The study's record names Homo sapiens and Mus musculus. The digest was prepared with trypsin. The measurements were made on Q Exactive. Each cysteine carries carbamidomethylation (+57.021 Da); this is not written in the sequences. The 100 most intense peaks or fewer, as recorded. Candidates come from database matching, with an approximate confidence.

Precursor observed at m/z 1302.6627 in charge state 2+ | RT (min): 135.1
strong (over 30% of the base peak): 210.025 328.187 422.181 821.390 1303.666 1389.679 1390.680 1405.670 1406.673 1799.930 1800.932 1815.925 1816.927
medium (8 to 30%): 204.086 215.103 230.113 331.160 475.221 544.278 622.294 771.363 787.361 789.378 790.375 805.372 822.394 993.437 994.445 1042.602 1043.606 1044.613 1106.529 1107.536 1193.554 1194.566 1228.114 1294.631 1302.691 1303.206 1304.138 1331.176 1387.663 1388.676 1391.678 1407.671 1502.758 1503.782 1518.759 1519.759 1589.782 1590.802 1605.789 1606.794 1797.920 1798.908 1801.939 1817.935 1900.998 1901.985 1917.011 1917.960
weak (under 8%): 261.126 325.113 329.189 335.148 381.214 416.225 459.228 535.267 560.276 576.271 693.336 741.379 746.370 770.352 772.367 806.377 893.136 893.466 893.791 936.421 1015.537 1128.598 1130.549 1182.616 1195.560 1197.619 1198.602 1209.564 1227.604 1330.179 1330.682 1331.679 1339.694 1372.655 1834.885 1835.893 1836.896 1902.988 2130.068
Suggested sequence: DVLM(ox)TQTPLSLPVSLGDQASISCR (moderate, 80%) / DIVM(ox)TQTPLSLPVSLGDQASISCR (very low, 5%)
Observed mass: 2603.311 Da
Ion assignments (first sequence):
335.148  y2 +CR
422.181  y3 +S
535.267  y4 +I
622.294  y5 +S
693.336  y6 +A
821.390  y7 +Q
936.421  y8 +D
993.437  y9 +G
1106.529  y10 +L
1193.554  y11 +S
1389.679  y13 +PV
1502.758  y14 +L
1589.782  y15 +S
1799.930  y17 +PL
1900.998  y18 +T
2130.068  y20 +TQ
215.103  b2 +DV
328.187  b3 +L
475.221  b4 +M(ox)
576.271  b5 +T
805.372  b7 +QT
1372.655  y13-NH3
1130.549  y21-NH3²⁺
741.379  b7-CH4SO
787.361  b7-H2O
1197.619  b11-H2O
1198.602  b11-NH3
230.113  internal TQ
261.126  internal LM(ox)
331.160  internal TQT
329.189  b3+i
806.377  b7+i
822.394  y7+i
994.445  y9+i
1107.536  y10+i
1194.566  y11+i
1195.560  y11+2i
1390.680  y13+i
1391.678  y13+2i
1800.932  y17+i
1801.939  y17+2i
1901.985  y18+i
1902.988  y18+2i